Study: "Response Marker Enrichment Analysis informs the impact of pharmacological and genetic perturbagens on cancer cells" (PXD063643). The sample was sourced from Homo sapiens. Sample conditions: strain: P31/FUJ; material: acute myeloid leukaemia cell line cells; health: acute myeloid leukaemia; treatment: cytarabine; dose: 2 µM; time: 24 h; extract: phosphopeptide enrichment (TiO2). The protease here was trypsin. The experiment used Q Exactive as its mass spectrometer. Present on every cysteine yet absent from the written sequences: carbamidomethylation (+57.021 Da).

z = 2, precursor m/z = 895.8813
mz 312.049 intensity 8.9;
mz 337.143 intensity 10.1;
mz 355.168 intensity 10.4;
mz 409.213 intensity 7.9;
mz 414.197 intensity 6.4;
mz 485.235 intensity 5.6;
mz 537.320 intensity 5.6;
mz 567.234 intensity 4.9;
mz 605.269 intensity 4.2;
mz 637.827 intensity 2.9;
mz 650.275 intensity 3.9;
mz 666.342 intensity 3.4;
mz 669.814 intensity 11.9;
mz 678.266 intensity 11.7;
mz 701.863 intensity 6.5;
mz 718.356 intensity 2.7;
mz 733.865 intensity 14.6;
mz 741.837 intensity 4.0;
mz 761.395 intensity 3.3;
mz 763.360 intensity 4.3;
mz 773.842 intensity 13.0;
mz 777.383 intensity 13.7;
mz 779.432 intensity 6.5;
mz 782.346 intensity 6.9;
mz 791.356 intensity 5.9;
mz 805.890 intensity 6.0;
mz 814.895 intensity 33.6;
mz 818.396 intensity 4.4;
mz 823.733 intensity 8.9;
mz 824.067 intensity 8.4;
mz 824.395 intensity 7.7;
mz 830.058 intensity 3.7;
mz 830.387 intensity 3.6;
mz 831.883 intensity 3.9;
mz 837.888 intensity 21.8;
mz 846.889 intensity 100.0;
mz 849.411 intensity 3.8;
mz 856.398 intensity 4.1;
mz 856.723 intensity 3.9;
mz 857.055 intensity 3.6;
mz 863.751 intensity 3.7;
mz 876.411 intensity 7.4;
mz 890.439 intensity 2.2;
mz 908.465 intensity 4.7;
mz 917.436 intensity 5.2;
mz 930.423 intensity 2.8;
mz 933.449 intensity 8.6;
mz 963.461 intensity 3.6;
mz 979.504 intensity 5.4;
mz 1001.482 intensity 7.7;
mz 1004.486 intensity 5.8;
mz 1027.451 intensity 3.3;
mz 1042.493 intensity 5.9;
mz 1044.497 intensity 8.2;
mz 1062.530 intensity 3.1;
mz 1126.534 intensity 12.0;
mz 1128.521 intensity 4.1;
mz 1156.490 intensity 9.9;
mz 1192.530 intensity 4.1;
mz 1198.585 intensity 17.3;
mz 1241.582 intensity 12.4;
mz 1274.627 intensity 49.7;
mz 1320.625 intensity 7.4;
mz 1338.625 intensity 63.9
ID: [Acetyl]-S[Phospho]DKPDM[Oxidation]AEIEKFDK
Assignment confidence: almost certain, 99%
Mods: acetylation on the N-terminus, phosphorylation on S1 and oxidation on M6; Chemical formula: C73H116N17O31PS; Calculated mass: 1789.7481 Da; Mass error: -0.1 ppm; Bonds covered: 9 of 13; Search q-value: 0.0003; Protein match: Thymosin beta-4 (TMSB4X, P62328); Organism: Homo sapiens; Precursor neutral mass: 1789.748 Da; Order not fixed by the main ion series: S1-D2, E10-K11, F12-K14
Explained peaks: 355.17 (b_3-H3PO4), 409.21 (y_3), 567.23 (b_5-H3PO4), 666.34 (y_5), 669.81 (y_11(2+)), 701.86 (y_12-CH4SO(2+)), 733.87 (y_12(2+)), 773.84 (b_13-H3PO4(2+)), 779.43 (y_6), 846.89 (prec-H3PO4(2+)), 908.47 (y_7), 979.50 (y_8), 1027.45 (b_9-H3PO4), 1126.53 (y_9), 1156.49 (b_10-H3PO4), 1241.58 (y_10), 1274.63 (y_11-CH4SO), 1320.63 (y_11-H2O), 1338.63 (y_11)